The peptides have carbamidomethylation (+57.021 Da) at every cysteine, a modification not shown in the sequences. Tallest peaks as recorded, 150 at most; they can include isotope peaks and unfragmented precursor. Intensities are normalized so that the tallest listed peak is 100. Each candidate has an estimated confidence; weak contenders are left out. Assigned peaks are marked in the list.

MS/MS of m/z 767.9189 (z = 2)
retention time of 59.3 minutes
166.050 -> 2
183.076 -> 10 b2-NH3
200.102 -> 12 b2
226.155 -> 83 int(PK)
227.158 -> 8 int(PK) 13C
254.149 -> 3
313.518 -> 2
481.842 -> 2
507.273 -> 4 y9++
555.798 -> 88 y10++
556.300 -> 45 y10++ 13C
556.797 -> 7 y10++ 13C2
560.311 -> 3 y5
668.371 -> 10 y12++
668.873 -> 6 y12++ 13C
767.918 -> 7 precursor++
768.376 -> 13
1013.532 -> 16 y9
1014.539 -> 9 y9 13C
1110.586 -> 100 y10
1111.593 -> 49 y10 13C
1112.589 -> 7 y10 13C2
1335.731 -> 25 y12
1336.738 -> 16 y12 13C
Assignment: AQPKPPINENISAR
Match probability: 90%
PTMs: none
Theoretical neutral mass: 1533.8263 Da
Explained intensity: 96%
Bond coverage: 4 of 13
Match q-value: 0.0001
Protein match: Translation initiation factor IF-3 (infC, Q9I0A0)
Protein positions: 13-26
Organism: Pseudomonas aeruginosa
Stretches of unproven order: A1-Q2, P3-K4, P6-E9, N10-R14

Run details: The sample originates from Pseudomonas aeruginosa PAO1. Recorded for this sample: material: cells; medium: M9 minimal medium; time: 16 h (mid-log phase). The digestion used trypsin. Run on Q Exactive.